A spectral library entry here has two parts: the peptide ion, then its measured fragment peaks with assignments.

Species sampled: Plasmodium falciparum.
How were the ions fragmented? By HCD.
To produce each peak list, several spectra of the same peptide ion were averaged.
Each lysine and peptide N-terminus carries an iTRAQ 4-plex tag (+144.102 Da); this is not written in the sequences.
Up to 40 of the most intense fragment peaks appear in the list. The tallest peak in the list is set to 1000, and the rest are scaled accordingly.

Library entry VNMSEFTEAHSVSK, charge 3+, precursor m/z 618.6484
[110.071, 807] "immonium H";
[136.076, 54];
[145.109, 507] "tag ion";
[170.092, 49];
[175.119, 101];
[181.108, 61] "internal-AH-CO";
[209.103, 142] "internal-AH";
[217.082, 54] "internal-SE";
[225.098, 104] "internal-HS";
[228.182, 94];
[231.098, 53] "internal-TE";
[231.113, 86];
[244.177, 86] "b1+";
[246.091, 76] "internal-NM";
[291.215, 669] "y1+";
[301.199, 53];
[342.202, 167] "y5-H2O++";
[348.237, 51];
[351.207, 147] "y5++";
[358.221, 185] "b2+";
[360.237, 48] "y2-H2O+";
[378.247, 830] "y2+";
[461.267, 101] "a3+";
[477.316, 421] "y3+";
[489.262, 185] "b3+";
[546.338, 78] "y4-H2O+";
[558.283, 115] "b4-H2O+";
[564.348, 1000] "y4+";
[574.333, 67];
[576.294, 137] "b4+";
[612.646, 237] "precursor-H2O+++";
[683.396, 51] "y5-H2O+";
[687.326, 132] "b5-H2O+";
[689.319, 60] "b11++";
[701.408, 241] "y5+";
[705.337, 364] "b5+";
[772.444, 94] "y6+";
[852.405, 159] "b6+";
[935.443, 100] "b7-H2O+";
[1153.533, 48] "b9+"
P(correct): 0.99

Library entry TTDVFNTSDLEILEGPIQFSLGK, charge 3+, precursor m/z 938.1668
[110.071, 353];
[136.076, 405];
[145.108, 255] "tag ion";
[173.519, 179];
[175.108, 155];
[183.149, 348] "internal-PI-CO";
[184.073, 238];
[199.181, 194];
[201.124, 197] "internal-SL";
[211.144, 156] "internal-PI";
[215.139, 227] "internal-LE-CO";
[227.103, 256];
[229.119, 198] "internal-DL";
[243.134, 365] "internal-LE";
[291.216, 583] "y1+";
[339.203, 281] "internal-PIQ";
[340.187, 156];
[348.237, 681] "y2+";
[461.322, 404] "y3+";
[462.233, 797] "b3+";
[548.354, 662] "y4+";
[554.257, 224];
[554.753, 266];
[561.302, 770] "b4+";
[563.264, 180];
[619.805, 188];
[695.423, 734] "y5+";
[708.370, 559] "b5+";
[742.410, 157];
[806.458, 240] "y6-NH3+";
[823.487, 442] "y6+";
[923.461, 227] "b7+";
[928.481, 177];
[1033.620, 707] "y8+";
[1059.515, 184];
[1090.641, 1000] "y9+";
[1125.520, 996] "b9+";
[1219.682, 431] "y10+";
[1238.610, 217] "b10+";
[1367.644, 454] "b11+"
P(correct): 0.99

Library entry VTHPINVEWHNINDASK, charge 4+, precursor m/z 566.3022
[110.072, 1000] "immonium H";
[130.066, 106];
[145.109, 256] "tag ion";
[159.092, 335] "immonium W";
[183.150, 767] "internal-PI-CO";
[186.124, 191] "internal-NV-CO";
[200.141, 150] "internal-IN-CO";
[211.120, 122];
[211.145, 121] "internal-PI";
[214.120, 182] "internal-NV";
[222.104, 122];
[227.650, 319];
[228.136, 99] "internal-IN";
[241.648, 191] "b3++";
[244.179, 128] "b1+";
[252.111, 144] "internal-HN";
[290.174, 106] "b4++";
[291.216, 382] "y1+";
[324.148, 97] "internal-WH";
[325.189, 141] "internal-PIN";
[327.218, 73] "b2-H2O+";
[332.719, 914];
[343.163, 131] "internal-NVE";
[345.227, 185] "b2+";
[346.716, 107] "b5++";
[378.249, 406] "y2+";
[403.738, 263] "b6++";
[438.263, 71];
[443.914, 195];
[449.287, 436] "y3+";
[453.273, 78] "b7++";
[454.292, 342] "a3+";
[464.277, 87] "b3-H2O+";
[482.288, 488] "b3+";
[517.795, 123] "b8++";
[521.777, 74] "y8++";
[564.315, 141] "y4+";
[678.358, 257] "y5+";
[791.444, 87] "y6+";
[905.480, 108] "y7+"
P(correct): 0.99

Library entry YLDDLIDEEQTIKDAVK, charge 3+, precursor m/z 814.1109
[110.071, 101];
[136.076, 205] "immonium Y";
[145.108, 587] "tag ion";
[159.092, 85];
[201.123, 96] "internal-LD-CO";
[228.182, 91];
[229.118, 132] "internal-LD";
[245.077, 92] "internal-DE";
[249.160, 111];
[280.178, 121] "a1+";
[291.215, 1000] "y1+";
[308.173, 339] "b1+";
[344.145, 317] "internal-LDD";
[388.231, 98] "internal-KD";
[390.284, 217] "y2+";
[424.776, 113] "y5++";
[457.229, 104] "internal-LDDL";
[459.269, 135] "internal-KDA";
[461.321, 639] "y3+";
[481.319, 105] "y6++";
[487.264, 144];
[507.209, 104];
[531.843, 117] "y7++";
[536.284, 513] "b3+";
[576.348, 287] "y4+";
[587.360, 103] "y8-NH3++";
[595.872, 98] "y8++";
[651.312, 984] "b4+";
[660.394, 94] "y9++";
[704.442, 116];
[724.914, 167] "y10++";
[764.395, 415] "b5+";
[782.428, 128] "y11++";
[838.970, 96] "y12++";
[848.545, 283] "y5+";
[877.481, 127] "b6+";
[895.513, 98] "y13++";
[961.629, 106] "y6+";
[992.507, 157] "b7+";
[1062.678, 101] "y7+"
P(correct): 0.99

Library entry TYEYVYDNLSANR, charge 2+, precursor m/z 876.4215
[102.055, 135] "immonium E";
[110.071, 456];
[129.102, 250];
[130.087, 218];
[136.076, 456] "immonium Y";
[145.108, 626] "tag ion";
[147.113, 336];
[158.092, 114] "y1-NH3+";
[175.119, 651] "y1+";
[218.162, 511] "a1+";
[228.134, 150] "internal-NL";
[232.143, 142];
[246.157, 563] "b1+";
[259.153, 330];
[272.137, 155] "y2-NH3+";
[291.215, 665];
[293.114, 112] "internal-YE";
[341.146, 124];
[360.200, 107] "y3+";
[388.268, 225];
[393.141, 115] "internal-YDN";
[404.299, 151];
[409.221, 210] "b2+";
[436.232, 127];
[447.232, 165] "y4+";
[510.269, 255] "a3+";
[538.264, 982] "b3+";
[657.335, 135] "y6-NH3+";
[673.333, 232] "a4+";
[674.360, 1000] "y6+";
[701.328, 593] "b4+";
[789.386, 227] "y7+";
[800.396, 267] "b5+";
[952.450, 604] "y8+";
[1051.519, 406] "y9+";
[1159.552, 144];
[1214.582, 403] "y10+";
[1343.625, 167] "y11+";
[1506.687, 198] "y12+";
[1607.735, 248]
P(correct): 0.99